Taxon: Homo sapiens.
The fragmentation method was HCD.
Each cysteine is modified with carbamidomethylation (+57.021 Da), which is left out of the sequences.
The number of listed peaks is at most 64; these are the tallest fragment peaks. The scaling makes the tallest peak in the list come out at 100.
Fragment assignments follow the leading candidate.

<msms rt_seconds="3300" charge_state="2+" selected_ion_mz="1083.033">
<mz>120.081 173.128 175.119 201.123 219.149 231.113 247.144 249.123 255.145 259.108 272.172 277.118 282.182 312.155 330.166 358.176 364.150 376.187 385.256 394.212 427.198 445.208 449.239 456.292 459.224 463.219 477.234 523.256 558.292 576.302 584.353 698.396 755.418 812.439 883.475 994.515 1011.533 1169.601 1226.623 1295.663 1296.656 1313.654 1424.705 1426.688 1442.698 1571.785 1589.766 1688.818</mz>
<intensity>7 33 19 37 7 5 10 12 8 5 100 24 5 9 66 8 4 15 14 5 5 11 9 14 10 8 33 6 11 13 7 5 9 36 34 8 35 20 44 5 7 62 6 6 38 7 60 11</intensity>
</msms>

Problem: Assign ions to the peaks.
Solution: 272.172 is y2, 330.166 is b3, 1313.654 is y14, 1589.766 is y16, 1226.623 is y13, 1442.698 is y15, 201.123 is b2, 812.439 is y8, 1011.533 is y10, 883.475 is y9, 173.128 is a2, 477.234 is b4, 277.118 is int. EF, 1169.601 is y12, 175.119 is y1, 376.187 is int. EFV, 385.256 is y3, 456.292 is y4, 576.302 is b5, 249.123 is int. EF-CO, 558.292 is b5-H2O, 459.224 is b4-H2O, 247.144 is int. FV, 449.239 is a4, 312.155 is b3-H2O, 755.418 is y7, 463.219 is int. VFES, 255.145 is y2-NH3, 994.515 is y10-NH3, 358.176 is int. EFV-H2O, 219.149 is int. FV-CO, 120.081 is immonium F, 584.353 is y5, 523.256 is int. EFVF, 259.108 is int. EF-H2O, 394.212 is int. FVF, 282.182 is int. ALP, 698.396 is y6, 364.150 is int. FES

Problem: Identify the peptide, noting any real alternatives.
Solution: SIEFVFESGSAQAGGNQALPR
Posterior probability: 0.99